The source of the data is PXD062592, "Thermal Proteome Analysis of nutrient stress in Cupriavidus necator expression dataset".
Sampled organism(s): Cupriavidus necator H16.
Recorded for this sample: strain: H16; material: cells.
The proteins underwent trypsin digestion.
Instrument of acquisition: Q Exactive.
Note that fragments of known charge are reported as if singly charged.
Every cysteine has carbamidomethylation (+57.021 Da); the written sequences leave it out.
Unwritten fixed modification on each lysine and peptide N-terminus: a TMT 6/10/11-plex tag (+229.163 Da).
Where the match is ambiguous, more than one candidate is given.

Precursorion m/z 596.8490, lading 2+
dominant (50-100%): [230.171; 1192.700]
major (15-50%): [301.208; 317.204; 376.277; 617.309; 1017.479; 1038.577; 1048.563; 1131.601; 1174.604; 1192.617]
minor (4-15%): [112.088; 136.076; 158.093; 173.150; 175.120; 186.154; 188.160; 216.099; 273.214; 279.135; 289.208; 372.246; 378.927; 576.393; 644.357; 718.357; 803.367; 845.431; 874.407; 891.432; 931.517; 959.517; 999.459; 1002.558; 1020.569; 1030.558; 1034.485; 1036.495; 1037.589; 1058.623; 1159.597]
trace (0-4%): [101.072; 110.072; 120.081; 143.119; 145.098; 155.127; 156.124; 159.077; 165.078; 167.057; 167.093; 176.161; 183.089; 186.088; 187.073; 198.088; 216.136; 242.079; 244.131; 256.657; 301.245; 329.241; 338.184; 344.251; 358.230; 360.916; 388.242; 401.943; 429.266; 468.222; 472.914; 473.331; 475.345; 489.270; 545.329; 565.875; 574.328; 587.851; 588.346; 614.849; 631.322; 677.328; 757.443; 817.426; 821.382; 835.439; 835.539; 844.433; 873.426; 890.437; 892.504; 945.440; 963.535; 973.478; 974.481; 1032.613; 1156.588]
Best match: ASNDTVK, low, 55%; else other, low, 45%
Marked peaks: y1 +K at 376.277 | y2 +V at 475.345 | y3 +T at 576.393 | y6 +SND at 892.504 | b1 +A at 301.208 | b2 +S at 388.242 | b4 +ND at 617.309 | b5 +T at 718.357 | b6 +V at 817.426 | a1 at 273.214 | prec-H2O²⁺ at 587.851 | prec at 1192.700 | intact tag at 230.171